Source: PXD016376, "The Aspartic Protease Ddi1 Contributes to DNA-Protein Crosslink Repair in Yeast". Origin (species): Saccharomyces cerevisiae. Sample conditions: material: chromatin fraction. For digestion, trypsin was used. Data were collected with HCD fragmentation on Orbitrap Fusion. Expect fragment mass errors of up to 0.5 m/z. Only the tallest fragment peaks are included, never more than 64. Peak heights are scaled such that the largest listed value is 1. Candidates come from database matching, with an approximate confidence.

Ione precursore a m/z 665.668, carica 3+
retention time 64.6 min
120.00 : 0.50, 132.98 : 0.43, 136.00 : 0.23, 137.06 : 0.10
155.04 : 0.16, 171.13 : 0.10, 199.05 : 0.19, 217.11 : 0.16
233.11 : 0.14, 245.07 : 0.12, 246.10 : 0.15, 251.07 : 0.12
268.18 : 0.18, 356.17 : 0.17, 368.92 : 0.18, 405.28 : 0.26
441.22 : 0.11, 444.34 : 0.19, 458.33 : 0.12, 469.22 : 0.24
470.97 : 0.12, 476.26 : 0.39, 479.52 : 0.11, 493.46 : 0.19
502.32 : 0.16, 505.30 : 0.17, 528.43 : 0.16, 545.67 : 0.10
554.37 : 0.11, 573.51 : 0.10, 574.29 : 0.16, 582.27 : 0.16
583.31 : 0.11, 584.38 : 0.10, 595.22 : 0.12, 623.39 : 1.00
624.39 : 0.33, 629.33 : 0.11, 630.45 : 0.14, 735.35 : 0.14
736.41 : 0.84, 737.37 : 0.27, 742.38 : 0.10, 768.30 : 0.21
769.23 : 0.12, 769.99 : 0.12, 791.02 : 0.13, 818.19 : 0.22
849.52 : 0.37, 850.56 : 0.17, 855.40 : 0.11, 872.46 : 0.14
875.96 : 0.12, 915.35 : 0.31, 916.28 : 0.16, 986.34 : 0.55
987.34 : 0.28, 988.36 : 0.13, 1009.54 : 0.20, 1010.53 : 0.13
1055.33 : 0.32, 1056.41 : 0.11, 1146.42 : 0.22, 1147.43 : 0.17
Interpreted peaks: 155.04 is y1, 268.18 is y2, 405.28 is y3, 476.26 is y4, 623.39 is y5, 736.41 is y6, 368.92 is y6(2+), 849.52 is y7, 1009.54 is y8, 505.30 is y8(2+), 791.02 is y13(2+), 875.96 is y15(2+), 245.07 is b2, 768.30 is b7, 915.35 is b8, 986.34 is b9, 1146.42 is b10, 630.45 is b11(2+), 855.40 is b15-H2O(2+), 217.11 is a2, 458.33 is b8(2+) or y4-H2O, 120.00 is immonium F, 624.39 is y5 13C, 737.37 is y6 13C, 769.23 is b7 13C, 850.56 is y7 13C, 916.28 is b8 13C, 987.34 is b9 13C, 1010.53 is y8 13C, 1147.43 is b10 13C
Assignment: DEGLHTDFAC(+57.02)LLFAHLK(+8.01) (near certain)
PTMs: carbamidomethylation on C10 and a heavy SILAC label on K17 | Chemical formula: C84[13C]6H135N21[15N]2O26S | Theoretical neutral mass: 1993.9811 Da | Explained intensity: 61% | Cleavages seen: 12 of 16 | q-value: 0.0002 | Protein match: Ribonucleoside-diphosphate reductase small chain 1 (RNR2, P09938) | Residues: 272-288 | Species: Saccharomyces cerevisiae | Neutral mass: 1993.982 Da | Order not shown by the fragments: D1-E2, G3-L4, H5-D7